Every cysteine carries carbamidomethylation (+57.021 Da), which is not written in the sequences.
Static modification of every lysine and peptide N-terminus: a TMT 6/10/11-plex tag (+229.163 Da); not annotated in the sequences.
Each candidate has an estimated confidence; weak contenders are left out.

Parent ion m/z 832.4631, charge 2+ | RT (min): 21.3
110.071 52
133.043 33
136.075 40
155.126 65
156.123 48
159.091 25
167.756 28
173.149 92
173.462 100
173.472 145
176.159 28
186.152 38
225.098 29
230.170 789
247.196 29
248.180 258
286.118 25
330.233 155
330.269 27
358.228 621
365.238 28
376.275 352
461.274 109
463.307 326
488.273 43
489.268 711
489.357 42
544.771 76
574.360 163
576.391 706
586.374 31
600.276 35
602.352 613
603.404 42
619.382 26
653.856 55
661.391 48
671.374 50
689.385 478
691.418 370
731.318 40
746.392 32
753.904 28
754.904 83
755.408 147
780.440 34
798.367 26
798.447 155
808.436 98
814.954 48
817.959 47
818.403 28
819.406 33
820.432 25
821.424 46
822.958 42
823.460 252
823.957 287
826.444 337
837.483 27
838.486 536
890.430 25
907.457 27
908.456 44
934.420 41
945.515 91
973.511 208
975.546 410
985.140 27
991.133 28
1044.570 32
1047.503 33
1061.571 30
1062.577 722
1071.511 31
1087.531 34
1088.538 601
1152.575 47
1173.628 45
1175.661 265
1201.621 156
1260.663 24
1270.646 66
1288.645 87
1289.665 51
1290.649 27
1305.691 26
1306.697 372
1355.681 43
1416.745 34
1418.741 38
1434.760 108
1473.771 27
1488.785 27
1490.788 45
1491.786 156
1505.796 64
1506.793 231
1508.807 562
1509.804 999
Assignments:
| m/z | ion |
|---|---|
| 376.275 | y1 +K |
| 463.307 | y2 +S |
| 576.391 | y3 +L |
| 691.418 | y4 +D |
| 838.486 | y5 +F |
| 975.546 | y6 +H |
| 488.273 | y6++ |
| 1062.577 | y7 +S |
| 1175.661 | y8 +I |
| 1306.697 | y9 +M |
| 653.856 | y9++ |
| 358.228 | b1 +Q |
| 489.268 | b2 +M |
| 602.352 | b3 +I |
| 689.385 | b4 +S |
| 826.444 | b5 +H |
| 973.511 | b6 +F |
| 1088.538 | b7 +D |
| 544.771 | b7++ |
| 1201.621 | b8 +L |
| 1288.645 | b9 +S |
| 1044.570 | y7-H2O |
| 1289.665 | y9-NH3 |
| 671.374 | b4-H2O |
| 808.436 | b5-H2O |
| 1071.511 | b7-NH3 |
| 1270.646 | b9-H2O |
| 330.233 | a1 |
| 461.274 | a2 |
| 574.360 | a3 |
| 661.391 | a4 |
| 798.447 | a5 |
| 945.515 | a6 |
| 1173.628 | a8 |
| 1260.663 | a9 |
| 823.460 | prec-H2O++ |
| 823.957 | prec-NH3++ |
| 225.098 | internal SH |
| 110.071 | Imm-H |
| 230.170 | whole tag |
Best match: QMISHFDLSK
Reliability: 99%
Next best: -
PTMs: only the fixed ones
Chemical formula: C69[13C]8H124N16[15N]2O20S
Monoisotopic mass: 1662.9169 Da
Error: -3.2 ppm
Bond coverage: 9 of 9
Protein's organism: Chaetomium thermophilum
Neutral mass: 1662.912 Da

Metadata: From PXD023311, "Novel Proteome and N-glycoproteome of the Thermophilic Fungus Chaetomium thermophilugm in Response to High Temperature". Derived from Thermochaetoides thermophila. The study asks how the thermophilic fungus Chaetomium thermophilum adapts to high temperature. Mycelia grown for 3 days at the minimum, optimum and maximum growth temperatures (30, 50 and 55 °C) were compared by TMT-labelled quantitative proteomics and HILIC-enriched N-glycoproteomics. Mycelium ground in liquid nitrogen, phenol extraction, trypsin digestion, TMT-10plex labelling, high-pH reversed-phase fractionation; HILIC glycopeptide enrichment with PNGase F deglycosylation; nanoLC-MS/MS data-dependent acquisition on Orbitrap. Conditions of this sample: strain: CGMCC 3.17990; material: mycelium; medium: CCM medium; time: 3 days growth; temperature: 30, 50 and 55 °C mixed in one TMT set; fraction: 15. Cleavage enzyme: trypsin. How were the spectra acquired? On Q Exactive Plus, using HCD.